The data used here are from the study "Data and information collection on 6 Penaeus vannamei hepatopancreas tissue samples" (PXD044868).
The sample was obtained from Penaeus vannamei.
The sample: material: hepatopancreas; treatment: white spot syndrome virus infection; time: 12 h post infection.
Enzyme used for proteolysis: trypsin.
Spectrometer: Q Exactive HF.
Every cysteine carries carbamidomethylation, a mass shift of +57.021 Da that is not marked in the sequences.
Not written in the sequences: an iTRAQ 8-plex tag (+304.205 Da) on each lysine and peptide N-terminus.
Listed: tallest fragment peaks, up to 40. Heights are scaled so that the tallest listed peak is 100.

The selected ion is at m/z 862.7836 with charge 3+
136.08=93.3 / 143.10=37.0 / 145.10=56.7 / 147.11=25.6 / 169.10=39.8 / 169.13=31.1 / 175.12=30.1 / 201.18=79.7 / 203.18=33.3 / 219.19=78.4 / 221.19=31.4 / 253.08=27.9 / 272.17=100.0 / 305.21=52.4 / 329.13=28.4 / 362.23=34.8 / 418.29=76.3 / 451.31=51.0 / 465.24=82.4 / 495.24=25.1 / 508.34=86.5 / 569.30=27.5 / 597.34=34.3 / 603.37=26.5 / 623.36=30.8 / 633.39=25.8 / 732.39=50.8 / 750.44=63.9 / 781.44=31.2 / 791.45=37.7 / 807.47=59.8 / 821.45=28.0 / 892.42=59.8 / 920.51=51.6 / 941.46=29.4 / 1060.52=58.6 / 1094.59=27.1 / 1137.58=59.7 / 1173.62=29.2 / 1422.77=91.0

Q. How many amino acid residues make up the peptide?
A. The peptide has 18 residues.

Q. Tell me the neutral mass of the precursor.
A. By the relation M = (m/z − 1.00728) × 3, M is 2585.329 Da.

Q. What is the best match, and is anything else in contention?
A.
  CPGICPAIYLPVCGTN(deam)GK [0.99]

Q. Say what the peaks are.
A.
451.31  y1
508.34  y2
623.36  y3
781.44  y5
941.46  y6
1137.58  y8
569.30  y8 2+
465.24  b1
732.39  b4
892.42  b5
1060.52  b7
1173.62  b8
329.13  int. CPA
136.08  imm Y

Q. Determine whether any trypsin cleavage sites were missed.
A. Zero.

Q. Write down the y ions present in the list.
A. y1, y2, y3, y5, y6 and y8.

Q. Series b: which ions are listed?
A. b1, b4, b5, b7 and b8.